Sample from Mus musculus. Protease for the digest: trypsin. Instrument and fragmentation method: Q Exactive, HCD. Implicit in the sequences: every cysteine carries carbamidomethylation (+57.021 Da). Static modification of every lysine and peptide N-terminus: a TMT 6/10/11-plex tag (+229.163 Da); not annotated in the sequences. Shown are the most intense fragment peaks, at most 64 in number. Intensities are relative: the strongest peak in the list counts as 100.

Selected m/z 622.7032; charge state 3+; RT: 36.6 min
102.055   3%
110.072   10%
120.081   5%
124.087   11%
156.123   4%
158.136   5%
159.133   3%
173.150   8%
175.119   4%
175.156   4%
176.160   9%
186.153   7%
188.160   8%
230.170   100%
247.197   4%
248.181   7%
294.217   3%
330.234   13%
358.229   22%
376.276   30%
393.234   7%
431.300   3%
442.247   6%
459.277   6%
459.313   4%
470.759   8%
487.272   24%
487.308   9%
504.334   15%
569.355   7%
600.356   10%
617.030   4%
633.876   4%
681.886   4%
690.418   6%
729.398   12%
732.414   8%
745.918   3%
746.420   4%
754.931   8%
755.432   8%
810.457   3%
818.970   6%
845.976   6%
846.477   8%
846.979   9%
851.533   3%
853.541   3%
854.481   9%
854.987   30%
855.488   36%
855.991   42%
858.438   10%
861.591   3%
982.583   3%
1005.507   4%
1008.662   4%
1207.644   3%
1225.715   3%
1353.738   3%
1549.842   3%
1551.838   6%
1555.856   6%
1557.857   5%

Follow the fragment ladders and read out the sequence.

The precursor ion at m/z 622.7032 carries charge 3+, so its neutral mass is 1865.088 Da.

y series, read from the C-terminus, starting from water plus a proton (19.018):
y1 376.276: +357.258 = K(+229.16)
y2 504.334: +128.058 = Q
y3 861.591: +357.257 = K(+229.16)
y4 1008.662: +147.071 = F
Step from the last y ion to MH+: 857.43 = an unread stretch

The b-ion series, read from the N-terminus, with a start of 1.007 (one proton):
b1 358.229: +357.222 = Q with the terminal +229.16
b2 487.272: +129.043 = E
b3 600.356: +113.084 = L/I
b4 729.398: +129.042 = E
b5 858.438: +129.040 = E
b6 1005.507: +147.069 = F
Subtracting water and the last b ion from MH+: 842.58 = an unread stretch

The sequence assigned to this spectrum is QELEEFKQK, and its computed mass is 1865.087 Da. The ladders do not distinguish L from I.

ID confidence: 99%
Fragment annotation: y1 at 376.276; y2 at 504.334; y3 at 861.591; y3 2+ at 431.300; y4 at 1008.662; y5 2+ at 569.355; y6 2+ at 633.876; y7 2+ at 690.418; b1 at 358.229; b2 at 487.272; b3 at 600.356; b4 at 729.398; b5 at 858.438; b6 at 1005.507; b7 2+ at 681.886; b8 2+ at 745.918; y2-NH3 at 487.308; y8-NH3 2+ at 746.420; a1 at 330.234; a2 at 459.277; prec-NH3 3+ at 617.030; imm E at 102.055; imm F at 120.081; tag ion at 230.170